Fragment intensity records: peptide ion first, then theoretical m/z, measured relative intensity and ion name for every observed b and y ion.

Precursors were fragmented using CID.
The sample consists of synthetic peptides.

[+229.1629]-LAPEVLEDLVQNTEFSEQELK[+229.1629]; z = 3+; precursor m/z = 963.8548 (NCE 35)
343.254 91 b1
376.276 999 y1
414.291 212 b2
438.255 30 y5^2
489.360 666 y2
555.306 30 y7^2
618.402 424 y3
619.827 121 y8^2
640.387 106 b4
670.351 15 y9^2
727.372 136 y10^2
739.455 348 b5
746.461 515 y4
791.402 121 y11^2
840.936 76 y12^2
852.539 166 b6
875.504 378 y5
897.478 106 y13^2
981.582 166 b7
1096.609 242 b8
1109.604 620 y7
1190.110 45 y18^2
1209.693 348 b9
1238.647 287 y8
1308.761 983 b10
1339.694 151 y9
1436.820 575 b11
1453.737 166 y10
1550.863 151 b12
1581.796 91 y11
1651.910 61 b13
1780.953 121 b14
1928.021 106 b15

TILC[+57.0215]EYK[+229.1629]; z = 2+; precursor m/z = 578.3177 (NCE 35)
215.139 90 b2
328.223 80 b3
376.276 300 y1
414.710 110 y4^2
471.252 999 y5^2
488.254 80 b4
527.794 10 y6^2
539.339 360 y2
617.296 110 b5
668.382 300 y3
780.360 90 b6
828.412 310 y4
941.496 170 y5

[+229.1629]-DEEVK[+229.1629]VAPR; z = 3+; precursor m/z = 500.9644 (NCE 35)
175.119 70 y1
272.172 80 y2
343.209 50 y3
345.197 210 b1
400.271 80 y5^2
442.277 60 y4
449.805 579 y6^2
474.240 170 b2
514.327 250 y7^2
530.308 440 b5^2
578.848 739 y8^2
579.842 599 b6^2
603.282 220 b3
615.361 999 b7^2
663.887 380 b8^2
702.351 50 b4
799.535 10 y5
898.604 10 y6

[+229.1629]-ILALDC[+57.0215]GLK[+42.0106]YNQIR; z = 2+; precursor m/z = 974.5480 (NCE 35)
343.254 270 b1
416.262 30 y3
456.338 380 b2
527.375 430 b3
530.305 90 y4
628.368 10 b9^2
640.460 220 b4
693.368 200 y5
755.486 929 b5
830.950 30 b12^2
863.473 190 y6
887.492 50 b13^2
915.517 100 b6
976.557 30 y7
1033.579 180 y8
1085.623 180 b8
1193.609 999 y9
1255.728 210 b9
1308.636 390 y10
1418.792 90 b10
1421.721 270 y11
1492.758 290 y12
1532.834 30 b11
1605.842 330 y13
1660.893 30 b12
1773.977 60 b13

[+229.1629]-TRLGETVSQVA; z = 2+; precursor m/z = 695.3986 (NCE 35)
393.737 30 b5^2
444.261 20 b6^2
487.319 10 b2
493.795 30 b7^2
537.311 50 b8^2
600.403 40 b3
601.341 999 b9^2
650.875 470 b10^2
786.467 30 b5
887.515 20 b6
986.583 50 b7
1073.615 40 b8
1201.674 60 b9

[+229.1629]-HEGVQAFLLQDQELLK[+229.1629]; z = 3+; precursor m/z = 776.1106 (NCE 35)
376.276 300 y1
390.714 50 b5^2
426.232 150 b6^2
489.360 310 y2
499.766 240 b7^2
551.819 20 y7^2
556.309 260 b8^2
602.444 230 y3
608.361 20 y8^2
612.851 140 b9^2
652.362 30 b4
664.903 10 y9^2
676.880 180 b10^2
731.486 130 y4
734.393 250 b11^2
780.420 10 b5
798.423 150 b12^2
851.457 40 b6
859.545 90 y5
862.944 679 b13^2
919.486 919 b14^2
974.572 180 y6
976.028 999 b15^2
998.526 60 b7
1102.631 110 y7
1111.610 80 b8
1215.715 40 y8
1224.694 70 b9
1328.799 10 y9
1352.752 10 b10
1467.779 20 b11